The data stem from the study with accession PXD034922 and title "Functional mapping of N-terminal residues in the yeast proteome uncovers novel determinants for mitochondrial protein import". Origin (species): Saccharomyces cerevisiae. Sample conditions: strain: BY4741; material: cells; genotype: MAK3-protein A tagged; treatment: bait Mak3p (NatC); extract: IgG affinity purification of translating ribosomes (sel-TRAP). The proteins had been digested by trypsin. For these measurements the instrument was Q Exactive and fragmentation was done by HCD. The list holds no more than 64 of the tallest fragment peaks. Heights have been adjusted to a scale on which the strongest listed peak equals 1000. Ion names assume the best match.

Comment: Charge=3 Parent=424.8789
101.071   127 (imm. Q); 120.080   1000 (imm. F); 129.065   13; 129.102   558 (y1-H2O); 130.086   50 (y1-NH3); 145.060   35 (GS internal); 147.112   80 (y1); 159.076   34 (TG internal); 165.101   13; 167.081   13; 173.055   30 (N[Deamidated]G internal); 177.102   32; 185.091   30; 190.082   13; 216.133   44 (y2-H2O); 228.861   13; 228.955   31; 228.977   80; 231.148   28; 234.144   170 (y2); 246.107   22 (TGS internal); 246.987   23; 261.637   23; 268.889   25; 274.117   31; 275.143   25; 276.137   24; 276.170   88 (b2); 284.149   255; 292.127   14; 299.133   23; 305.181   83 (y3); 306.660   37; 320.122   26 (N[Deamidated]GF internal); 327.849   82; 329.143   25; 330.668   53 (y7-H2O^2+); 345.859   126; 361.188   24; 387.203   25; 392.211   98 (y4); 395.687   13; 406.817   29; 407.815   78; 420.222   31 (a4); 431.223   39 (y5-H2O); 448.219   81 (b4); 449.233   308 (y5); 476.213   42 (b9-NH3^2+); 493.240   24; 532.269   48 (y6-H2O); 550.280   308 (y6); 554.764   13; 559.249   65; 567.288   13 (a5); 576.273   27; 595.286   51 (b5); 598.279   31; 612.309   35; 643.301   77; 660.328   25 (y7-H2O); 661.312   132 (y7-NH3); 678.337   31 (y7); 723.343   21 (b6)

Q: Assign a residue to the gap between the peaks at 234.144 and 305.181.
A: The spacing of 71.037 matches alanine (A), whose residue mass is 71.037.

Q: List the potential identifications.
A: {"FKN[Deamidated]GFQTGSASK": 0.95}

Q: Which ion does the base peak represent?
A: That's imm. F at m/z 120.080, in other words the immonium ion of phenylalanine.

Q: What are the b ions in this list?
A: b2, b4, b5 and b6.

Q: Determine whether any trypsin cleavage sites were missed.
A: Yes, 1; the enzyme did not cut after K2.